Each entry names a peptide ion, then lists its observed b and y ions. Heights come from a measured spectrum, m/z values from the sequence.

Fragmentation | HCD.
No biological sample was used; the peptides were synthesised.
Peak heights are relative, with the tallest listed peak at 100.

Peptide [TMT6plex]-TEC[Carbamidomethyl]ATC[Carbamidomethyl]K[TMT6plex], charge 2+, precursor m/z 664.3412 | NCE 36
- 331.218,58 "b1"
- 376.276,53 "y1"
- 460.260,67 "b2"
- 536.306,63 "y2"
- 620.291,69 "b3"
- 637.354,33 "y3"
- 691.328,24 "b4"
- 708.391,30 "y4"
- 792.376,28 "b5"
- 868.422,100 "y5"
- 997.464,95 "y6"

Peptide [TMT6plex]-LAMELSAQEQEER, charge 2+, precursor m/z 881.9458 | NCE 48
- 175.119,84 "y1"
- 304.162,47 "y2"
- 343.254,100 "b1"
- 414.291,99 "b2"
- 433.204,7 "y3"
- 445.204,5 "y7++"
- 545.332,51 "b3"
- 561.263,16 "y4"
- 674.374,87 "b4"
- 690.305,5 "y5"
- 787.459,23 "b5"
- 818.364,3 "y6"
- 874.491,20 "b6"
- 889.401,6 "y7"
- 945.528,3 "b7"
- 976.433,5 "y8"
- 1089.517,5 "y9"

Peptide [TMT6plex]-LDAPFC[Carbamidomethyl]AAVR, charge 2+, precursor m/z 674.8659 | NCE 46
- 175.119,71 "y1"
- 274.187,9 "y2"
- 343.254,23 "b1"
- 345.224,6 "y3"
- 416.262,8 "y4"
- 458.281,98 "b2"
- 529.318,100 "b3"
- 576.292,6 "y5"
- 626.371,11 "b4"
- 723.361,4 "y6"
- 773.440,28 "b5"
- 820.413,12 "y7"
- 891.451,39 "y8"
- 933.470,7 "b6"
- 1004.507,5 "b7"
- 1006.477,4 "y9"

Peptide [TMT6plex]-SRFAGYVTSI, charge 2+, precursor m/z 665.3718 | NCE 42
- 132.102,42 "y1"
- 219.134,70 "y2"
- 317.202,7 "b1"
- 320.182,5 "y3"
- 374.719,50 "b5++"
- 456.250,100 "b6++"
- 473.303,13 "b2"
- 505.785,45 "b7++"
- 556.309,19 "b8++"
- 582.313,2 "y5"
- 599.825,9 "b9++"
- 620.372,3 "b3"
- 691.409,3 "b4"
- 748.430,27 "b5"
- 911.494,56 "b6"
- 1010.562,9 "b7"
- 1013.541,2 "y9"
- 1111.610,3 "b8"

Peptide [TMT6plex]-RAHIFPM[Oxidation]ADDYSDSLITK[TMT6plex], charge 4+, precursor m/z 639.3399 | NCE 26
- 295.707,7 "y3++"
- 376.276,32 "y1"
- 427.764,2 "b5++"
- 467.238,5 "b10+++"
- 477.323,100 "y2"
- 521.592,2 "b11+++"
- 549.808,3 "b7++"
- 550.603,4 "b12+++"
- 585.326,2 "b8++"
- 588.945,6 "b13+++"
- 590.407,55 "y3"
- 617.956,16 "b14+++"
- 642.840,5 "b9++"
- 700.353,20 "b10++"
- 703.492,4 "y4"
- 727.028,6 "b17+++"
- 781.885,17 "b11++"
- 825.401,6 "b12++"
- 850.916,2 "y13++"
- 854.520,2 "b5"
- 882.914,16 "b13++"
- 926.430,29 "b14++"
- 982.972,23 "b15++"

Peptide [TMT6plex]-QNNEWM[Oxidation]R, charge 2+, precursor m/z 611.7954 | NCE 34
- 175.119,62 "y1"
- 322.154,4 "y2"
- 358.229,26 "b1"
- 472.272,12 "b2"
- 508.234,22 "y3"
- 586.315,20 "b3"
- 715.357,100 "b4"
- 751.319,4 "y5"
- 865.362,6 "y6"
- 901.437,32 "b5"
- 1048.472,9 "b6"

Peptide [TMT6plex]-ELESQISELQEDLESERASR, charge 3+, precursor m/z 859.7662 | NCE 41
- 175.119,49 "y1"
- 245.148,30 "y4++"
- 262.151,9 "y2"
- 333.188,23 "y3"
- 353.186,37 "y6++"
- 359.213,65 "b1"
- 472.297,41 "b2"
- 474.249,68 "y8++"
- 489.289,9 "y4"
- 531.762,18 "y9++"
- 601.339,84 "b3"
- 688.371,55 "b4"
- 716.855,15 "y12++"
- 781.376,5 "y13++"
- 816.430,100 "b5"
- 824.892,7 "y14++"
- 881.434,5 "y15++"
- 929.514,23 "b6"
- 947.490,10 "y8"
- 988.980,6 "y17++"
- 1016.546,15 "b7"
- 1145.589,17 "b8"
- 1202.090,5 "b19++"

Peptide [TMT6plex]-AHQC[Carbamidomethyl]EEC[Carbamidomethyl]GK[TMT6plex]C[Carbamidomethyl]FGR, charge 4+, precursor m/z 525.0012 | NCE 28
- 175.119,6 "y1"
- 219.637,15 "b2++"
- 232.140,6 "y2"
- 283.666,37 "b3++"
- 301.207,9 "b1"
- 363.681,29 "b4++"
- 371.855,2 "y7+++"
- 379.209,4 "y3"
- 428.203,21 "b5++"
- 438.266,100 "b2"
- 448.752,3 "y5++"
- 477.263,26 "y6++"
- 492.724,23 "b6++"
- 511.227,8 "y10+++"
- 520.255,15 "b9+++"
- 539.240,7 "y4"
- 553.913,48 "y11+++"
- 557.278,46 "y7++"
- 566.325,7 "b3"
- 572.739,4 "b7++"
- 573.599,4 "b10+++"
- 621.800,48 "y8++"
- 622.621,3 "b11+++"
- 641.629,4 "b12+++"
- 686.321,62 "y9++"
- 766.336,55 "y10++"
- 830.366,10 "y11++"

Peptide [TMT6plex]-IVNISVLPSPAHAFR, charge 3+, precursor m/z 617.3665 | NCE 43
- 175.119,25 "y1"
- 265.645,13 "y4++"
- 322.187,6 "y2"
- 343.254,50 "b1"
- 349.690,15 "y6++"
- 393.224,12 "y3"
- 442.323,42 "b2"
- 530.283,15 "y4"
- 556.366,100 "b3"
- 601.320,11 "y5"
- 669.450,34 "b4"
- 698.373,29 "y6"
- 756.482,61 "b5"
- 785.405,16 "y7"
- 855.550,10 "b6"
- 882.458,87 "y8"
- 968.634,5 "b7"
- 995.542,7 "y9"

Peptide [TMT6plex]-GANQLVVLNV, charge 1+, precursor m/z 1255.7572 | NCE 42
- 287.192,16 "b1"
- 358.229,20 "b2"
- 444.282,12 "y4"
- 472.272,49 "b3"
- 600.330,100 "b4"
- 713.414,52 "b5"
- 784.493,8 "y7"
- 812.483,17 "b6"
- 911.551,4 "b7"

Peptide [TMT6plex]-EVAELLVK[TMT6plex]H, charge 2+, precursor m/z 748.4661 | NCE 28
- 156.077,25 "y1"
- 359.213,10 "b1"
- 458.281,11 "b2"
- 513.335,16 "y2"
- 529.318,6 "b3"
- 612.403,9 "y3"
- 658.361,13 "b4"
- 670.931,100 "b8++"
- 725.487,10 "y4"
- 771.445,12 "b5"
- 838.571,9 "y5"
- 884.529,17 "b6"
- 967.614,6 "y6"
- 983.597,16 "b7"
- 1038.651,14 "y7"
- 1137.719,11 "y8"